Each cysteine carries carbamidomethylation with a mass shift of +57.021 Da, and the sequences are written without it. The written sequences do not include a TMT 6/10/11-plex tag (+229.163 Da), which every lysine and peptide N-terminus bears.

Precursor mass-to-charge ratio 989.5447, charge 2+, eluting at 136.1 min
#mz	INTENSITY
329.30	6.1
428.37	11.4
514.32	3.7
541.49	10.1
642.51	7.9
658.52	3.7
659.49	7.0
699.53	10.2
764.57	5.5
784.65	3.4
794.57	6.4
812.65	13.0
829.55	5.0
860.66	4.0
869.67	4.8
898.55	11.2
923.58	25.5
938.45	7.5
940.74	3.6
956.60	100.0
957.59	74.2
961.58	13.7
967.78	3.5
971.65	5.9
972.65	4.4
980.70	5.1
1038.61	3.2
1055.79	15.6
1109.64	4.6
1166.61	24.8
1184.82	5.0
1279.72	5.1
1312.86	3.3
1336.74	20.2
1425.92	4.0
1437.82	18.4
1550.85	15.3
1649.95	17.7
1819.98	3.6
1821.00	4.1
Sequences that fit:
- VVLTGIGADEQLAGYSR (0.99)
Formula: C84[13C]4H145N22[15N]O28; Error: +0.7 ppm; Intensity explained: 48%; Bonds covered: 12 of 16; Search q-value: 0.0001; Source protein: Asparagine synthetase domain-containing protein 1 (ASNSD1, Q9NWL6); Organism: Homo sapiens; Observed mass: 1977.075 Da; Residues whose order the peaks leave open: A13-R17
Labelled peaks: 329.30 b1, 428.37 b2, 541.49 b3, 642.51 b4, 699.53 b5, 784.65 a6, 812.65 b6, 869.67 b7, 923.58 y8, 940.74 b8, 980.70 prec-H2O²⁺, 1038.61 y9, 1055.79 b9, 1109.64 y10, 1166.61 y11, 1184.82 b10, 1279.72 y12, 1312.86 b11, 1336.74 y13, 1425.92 b12, 1437.82 y14, 1550.85 y15, 1649.95 y16

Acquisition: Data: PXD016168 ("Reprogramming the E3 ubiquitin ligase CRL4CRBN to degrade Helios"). Sample species: Homo sapiens. Conditions of this sample: run type: fraction series; strain: Jurkat; material: cells; health: T-cell acute lymphoblastic leukemia cell line; time: 4 hours; tmt channels: vehicle (DMSO) x3, ALV1 1 µM, ALV2 1 µM; fraction: 17. The digesting enzyme was trypsin. Instrument: Orbitrap Fusion Lumos (fragmentation by CID). Fragment tolerance: 0.5 m/z.